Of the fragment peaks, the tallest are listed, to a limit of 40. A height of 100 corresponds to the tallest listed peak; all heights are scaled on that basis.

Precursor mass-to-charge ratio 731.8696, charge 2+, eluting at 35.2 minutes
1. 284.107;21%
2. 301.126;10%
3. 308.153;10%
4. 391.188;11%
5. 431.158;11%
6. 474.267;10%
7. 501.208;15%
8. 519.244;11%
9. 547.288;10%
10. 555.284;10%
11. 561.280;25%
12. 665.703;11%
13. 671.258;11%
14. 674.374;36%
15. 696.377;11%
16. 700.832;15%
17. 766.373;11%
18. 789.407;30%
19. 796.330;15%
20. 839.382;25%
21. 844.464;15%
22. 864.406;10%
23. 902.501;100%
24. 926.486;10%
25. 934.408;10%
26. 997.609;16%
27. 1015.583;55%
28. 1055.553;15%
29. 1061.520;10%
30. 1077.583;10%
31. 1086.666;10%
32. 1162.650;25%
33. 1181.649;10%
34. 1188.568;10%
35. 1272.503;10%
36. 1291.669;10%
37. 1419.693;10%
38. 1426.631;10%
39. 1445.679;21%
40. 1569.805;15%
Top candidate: GNEFIIDTVEAVR (highly likely)
Molecular formula: C64H103N17O22
Calculated mass: 1461.7464 Da
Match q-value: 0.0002
Protein match: Protein-L-isoaspartate O-methyltransferase (pcm, A6TD35)
Position in protein: 186-198
Species: Klebsiella pneumoniae
Ions assigned:
  301.126 b(3)
  431.158 b(4)-17
  474.267 y(4)
  561.280 b(5)
  674.374 b(6)
  789.407 b(7)
  902.501 y(8)
  997.609 y(9)-18
  1015.583 y(9)
  1162.650 y(10)
  1291.669 y(11)

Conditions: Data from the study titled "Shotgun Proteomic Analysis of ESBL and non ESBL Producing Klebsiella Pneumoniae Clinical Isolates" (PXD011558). The sample was obtained from Klebsiella pneumoniae subsp. pneumoniae KP5-1. Protein cleavage by trypsin. The instrument used was TripleTOF 5600.